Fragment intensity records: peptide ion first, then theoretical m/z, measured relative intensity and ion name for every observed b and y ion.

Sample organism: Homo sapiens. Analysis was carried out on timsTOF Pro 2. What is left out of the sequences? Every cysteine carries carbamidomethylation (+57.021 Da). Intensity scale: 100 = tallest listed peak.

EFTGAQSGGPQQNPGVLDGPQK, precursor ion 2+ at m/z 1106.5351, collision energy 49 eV
372.224:67 y_3+
429.246:46 y_4+
506.225:50 b_5+
544.273:20 y_5+
634.283:77 b_6+
657.357:53 y_6+
721.315:39 b_7+
778.337:31 b_8+
813.446:27 y_8+
835.358:53 b_9+
910.499:42 y_9+
1024.542:39 y_10+
1152.601:61 y_11+
1302.571:30 b_13+
1377.712:42 y_13+
1491.755:50 y_15+
1578.787:100 y_16+

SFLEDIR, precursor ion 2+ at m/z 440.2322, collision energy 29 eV
288.203:29 y_2+
403.230:27 y_3+
532.273:51 y_4+
645.357:100 y_5+
792.425:11 y_6+

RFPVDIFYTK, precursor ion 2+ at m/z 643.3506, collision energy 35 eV
304.177:81 b_2+
411.224:63 y_3+
558.292:62 y_4+
615.325:80 b_5+
671.376:73 y_5+
728.409:29 b_6+
875.477:60 b_7+
982.524:34 y_8+
1038.541:100 b_8+
1139.588:25 b_9+

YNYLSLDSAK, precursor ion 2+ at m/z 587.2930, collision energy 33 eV
441.177:76 b_3+
533.293:34 y_5+
620.325:57 y_6+
733.409:40 y_7+
896.472:100 y_8+
1010.515:55 y_9+

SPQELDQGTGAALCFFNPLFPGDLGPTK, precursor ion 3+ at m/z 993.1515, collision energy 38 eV
345.213:48 y_3+
402.235:45 y_4+
442.193:38 b_4+
555.277:31 b_5+
571.316:38 y_11++
628.338:40 y_12++
670.304:30 b_6+
775.406:29 y_14++
784.420:100 y_8+
798.363:46 b_7+
855.384:34 b_8+
855.421:50 y_15++
931.488:37 y_9+
956.432:29 b_9+
1044.572:26 y_10+
1084.491:41 b_11+
1141.625:65 y_11+
1154.575:12 y_22++
1155.528:33 b_12+
1255.668:14 y_12+
1268.612:44 b_13+
1268.631:24 y_24++
1402.737:16 y_13+
1428.642:7 b_14+
1549.805:3 y_14+

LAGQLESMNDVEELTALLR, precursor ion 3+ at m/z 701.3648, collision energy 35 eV
573.372:100 y_5+
699.367:68 b_7+
810.401:57 y_14++
815.499:56 y_7+
1059.478:99 b_10+

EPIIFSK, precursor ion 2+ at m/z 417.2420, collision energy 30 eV
234.145:48 y_2+
340.187:100 b_3+
381.213:33 y_3+
453.271:43 b_4+
494.297:29 y_4+
600.339:21 b_5+

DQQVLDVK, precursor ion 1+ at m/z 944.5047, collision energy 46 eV
372.151:99 b_3+
474.292:70 y_4+
584.304:25 b_5+
798.399:58 b_7+
829.478:100 y_7+

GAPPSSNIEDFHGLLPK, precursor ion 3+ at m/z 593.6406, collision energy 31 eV
226.119:28 b_3+
244.166:66 y_2+
332.711:37 y_6++
357.250:18 y_3+
406.245:85 y_7++
463.758:29 y_8++
470.334:36 y_4+
497.235:7 b_6+
527.355:46 y_5+
528.280:32 y_9++
584.822:17 y_10++
611.278:27 b_7+
641.843:47 y_11++
655.294:6 b_13++
664.414:71 y_6+
685.359:51 y_12++
728.875:68 y_13++
768.378:20 b_15++
777.402:100 y_14++
811.482:23 y_7+
825.928:47 y_15++
926.509:38 y_8+
968.432:15 b_10+
1055.552:30 y_9+
1168.636:16 y_10+
1282.679:7 y_11+
1369.711:14 y_12+
1456.743:14 y_13+

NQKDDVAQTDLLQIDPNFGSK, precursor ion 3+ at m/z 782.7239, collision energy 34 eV
450.215:100 b_8++
486.231:19 b_4+
558.252:90 b_10++
601.258:37 b_5+
614.794:39 b_11++
649.330:74 y_6+
671.336:86 b_12++
700.326:40 b_6+
735.365:37 b_13++
764.357:54 y_7+
771.363:52 b_7+
788.404:55 y_14++
791.907:46 b_14++
849.421:55 b_15++
877.441:48 y_8+
897.947:62 b_16++
899.422:53 b_8+
988.484:33 y_18++
1000.469:26 b_9+
1005.500:100 y_9+
1115.496:44 b_10+
1118.584:64 y_10+
1228.580:45 b_11+
1341.664:11 b_12+
1447.743:16 y_13+
1469.723:18 b_13+

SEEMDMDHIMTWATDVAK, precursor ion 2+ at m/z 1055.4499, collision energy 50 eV
346.124:51 b_3+
432.245:52 y_4+
592.192:47 b_5+
604.330:100 y_6+
723.232:64 b_6+
790.409:79 y_7+
838.259:26 b_7+
891.457:55 y_8+
975.318:46 b_8+
1022.498:30 y_9+
1088.402:71 b_9+
1135.582:53 y_10+
1219.443:49 b_10+
1272.641:28 y_11+
1320.490:29 b_11+

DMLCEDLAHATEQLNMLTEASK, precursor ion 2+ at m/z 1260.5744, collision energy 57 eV
234.145:100 y_2+
535.272:55 y_5+
648.356:38 y_6+
764.259:90 b_6+
877.343:26 b_7+
1006.524:62 y_9+